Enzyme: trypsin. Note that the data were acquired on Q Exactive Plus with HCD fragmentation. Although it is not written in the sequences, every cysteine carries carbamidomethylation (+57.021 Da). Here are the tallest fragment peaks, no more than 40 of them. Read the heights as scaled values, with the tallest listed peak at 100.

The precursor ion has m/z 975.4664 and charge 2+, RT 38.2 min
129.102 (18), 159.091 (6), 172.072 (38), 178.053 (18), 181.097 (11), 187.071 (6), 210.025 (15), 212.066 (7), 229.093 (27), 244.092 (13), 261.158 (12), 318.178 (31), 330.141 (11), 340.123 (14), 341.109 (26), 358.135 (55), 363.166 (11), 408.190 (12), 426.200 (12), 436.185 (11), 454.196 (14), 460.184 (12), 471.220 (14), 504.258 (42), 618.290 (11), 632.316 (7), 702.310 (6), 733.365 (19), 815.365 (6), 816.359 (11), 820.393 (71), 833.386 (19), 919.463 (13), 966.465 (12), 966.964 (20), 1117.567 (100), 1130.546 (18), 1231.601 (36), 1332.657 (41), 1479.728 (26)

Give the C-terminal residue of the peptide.
The residue is lysine (K).

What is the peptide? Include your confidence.
NGGELFTNPTVSTQWGNK, near certain, 99%

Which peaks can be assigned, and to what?
y2 = 261.158, y3 = 318.178, y4 = 504.258, y5 = 632.316, y6 = 733.365, y7 = 820.393, y8 = 919.463, y10 = 1117.567, y11 = 1231.601, y12 = 1332.657, y13 = 1479.728, b2 = 172.072, b3 = 229.093, b4 = 358.135, b5 = 471.220, b6 = 618.290, b8 = 833.386, b11 = 1130.546, y1-18 = 129.102, b3-17 = 212.066, b4-18 = 340.123, b4-17 = 341.109, b5-17 = 454.196, b7-17 = 702.310, b8-18 = 815.365, b8-17 = 816.359, a4 = 330.141, precursor-18^2+ = 966.465, precursor-17^2+ = 966.964, int. GE = 187.071, int. GGE = 244.092, int. FTN = 363.166, imm(W) = 159.091

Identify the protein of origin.
RCR-type E3 ubiquitin transferase (DDB_G0284853, Q54P29), residues 1617 to 1634.

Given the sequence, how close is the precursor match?
A theoretical m/z of 975.4712 puts the error at -4.9 ppm.